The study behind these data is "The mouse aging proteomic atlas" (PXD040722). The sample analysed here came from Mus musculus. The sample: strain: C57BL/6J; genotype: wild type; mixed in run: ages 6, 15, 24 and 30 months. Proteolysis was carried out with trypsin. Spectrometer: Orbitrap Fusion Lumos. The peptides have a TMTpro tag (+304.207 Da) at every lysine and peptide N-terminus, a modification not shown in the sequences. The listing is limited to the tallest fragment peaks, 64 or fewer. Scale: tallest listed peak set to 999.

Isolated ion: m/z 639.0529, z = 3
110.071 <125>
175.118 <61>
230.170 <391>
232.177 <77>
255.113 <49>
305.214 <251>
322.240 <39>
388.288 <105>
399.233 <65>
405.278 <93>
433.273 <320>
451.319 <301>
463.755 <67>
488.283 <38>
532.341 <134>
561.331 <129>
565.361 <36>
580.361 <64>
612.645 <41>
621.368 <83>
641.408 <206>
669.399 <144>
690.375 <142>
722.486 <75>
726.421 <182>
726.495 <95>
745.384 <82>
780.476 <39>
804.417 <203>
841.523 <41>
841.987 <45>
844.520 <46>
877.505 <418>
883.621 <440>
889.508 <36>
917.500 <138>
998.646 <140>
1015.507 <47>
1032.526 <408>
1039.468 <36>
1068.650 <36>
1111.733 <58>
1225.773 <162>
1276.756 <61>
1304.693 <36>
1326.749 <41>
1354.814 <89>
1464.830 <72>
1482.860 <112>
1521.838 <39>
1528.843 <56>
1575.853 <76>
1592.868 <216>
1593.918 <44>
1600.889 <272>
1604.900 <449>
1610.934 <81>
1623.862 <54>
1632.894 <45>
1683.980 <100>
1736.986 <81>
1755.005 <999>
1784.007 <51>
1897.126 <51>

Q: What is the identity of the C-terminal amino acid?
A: Lysine [K].

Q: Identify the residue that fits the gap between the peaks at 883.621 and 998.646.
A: The residue mass of aspartate (D) is 115.027, which matches the gap of 115.025.

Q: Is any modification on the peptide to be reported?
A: Negative.

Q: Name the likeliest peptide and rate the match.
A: QQENIDKK
Assignment confidence: 0.99

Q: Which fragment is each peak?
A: y1 = 451.319; y2 = 883.621; y3 = 998.646; y4 = 1111.733; y5 = 1225.773; y6 = 1354.814; b1 = 433.273; b2 = 561.331; b3 = 690.375; b4 = 804.417; b5 = 917.500; b6 = 1032.526; b7 = 1464.830; y6-NH3²⁺ = 669.399; b6-NH3 = 1015.507; a1 = 405.278; a5 = 889.508; tag ion = 305.214

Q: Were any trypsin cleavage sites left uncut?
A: 1, after K7.

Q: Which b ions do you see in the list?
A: b1, b2, b3, b4, b5, b6 and b7.

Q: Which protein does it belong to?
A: Protein diaphanous homolog 2 (Diaph2, O70566), residues 220 to 227.